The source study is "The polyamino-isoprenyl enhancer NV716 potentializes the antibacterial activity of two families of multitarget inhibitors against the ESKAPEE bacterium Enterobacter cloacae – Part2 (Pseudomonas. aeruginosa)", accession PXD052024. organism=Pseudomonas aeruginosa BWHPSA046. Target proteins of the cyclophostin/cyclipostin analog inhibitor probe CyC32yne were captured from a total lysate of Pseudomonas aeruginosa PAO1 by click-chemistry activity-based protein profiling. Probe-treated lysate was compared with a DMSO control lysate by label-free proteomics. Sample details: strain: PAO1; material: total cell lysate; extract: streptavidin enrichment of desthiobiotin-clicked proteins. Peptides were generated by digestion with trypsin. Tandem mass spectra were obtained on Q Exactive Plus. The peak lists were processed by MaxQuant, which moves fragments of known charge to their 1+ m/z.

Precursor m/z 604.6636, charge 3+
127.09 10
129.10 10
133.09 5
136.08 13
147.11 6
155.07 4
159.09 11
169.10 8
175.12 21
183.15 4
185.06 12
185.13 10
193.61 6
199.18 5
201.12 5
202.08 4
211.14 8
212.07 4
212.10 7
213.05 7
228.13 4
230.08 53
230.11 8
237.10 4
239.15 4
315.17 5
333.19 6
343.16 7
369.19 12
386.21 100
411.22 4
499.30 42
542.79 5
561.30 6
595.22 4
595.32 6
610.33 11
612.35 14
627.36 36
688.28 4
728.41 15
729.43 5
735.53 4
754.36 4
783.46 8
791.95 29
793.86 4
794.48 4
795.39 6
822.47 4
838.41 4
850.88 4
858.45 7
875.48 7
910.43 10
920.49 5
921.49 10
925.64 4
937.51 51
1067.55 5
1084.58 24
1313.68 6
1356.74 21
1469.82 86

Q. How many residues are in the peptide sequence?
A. 15 residues.

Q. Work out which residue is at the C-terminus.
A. Arginine (R)

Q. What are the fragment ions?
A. 386.21 y3; 1469.82 y12; 230.08 b2; 937.51 b8; 499.30 y4; 627.36 y5; 791.95 y13++; 1084.58 b9; 1356.74 y11; 175.12 y1; 728.41 y6; 612.35 b5; 369.19 y3-NH3; 610.33 y5-NH3; 211.14 PL internal; 230.11 TQ internal; 783.46 y13-NH3++; 858.45 y7-NH3; 343.16 b3; 875.48 y7; 212.10 PN internal; 213.05 b2-NH3; 595.32 b5-NH3; 193.61 y3++; 1313.68 b11; 1067.55 b9-NH3; 920.49 b8-NH3; 315.17 a3; 542.79 b9++; 212.07 b2-H2O; 794.48 a7; 822.47 b7; 228.13 NL internal; 183.15 PL-CO internal; 202.08 a2

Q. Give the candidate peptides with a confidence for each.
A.
1) DNLLRPLDFTQLPNR (very high)

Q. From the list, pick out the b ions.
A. b2, b3, b5, b7, b8, b9 and b11.

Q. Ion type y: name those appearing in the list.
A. y1, y3, y4, y5, y6, y7, y11, y12 and y13.

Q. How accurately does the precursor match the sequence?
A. The m/z should be 604.6636 in theory, so the error is 0.0 ppm.

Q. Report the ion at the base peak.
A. For m/z 386.21, the assignment is y3: the last 3 residues (PNR), charge 1+.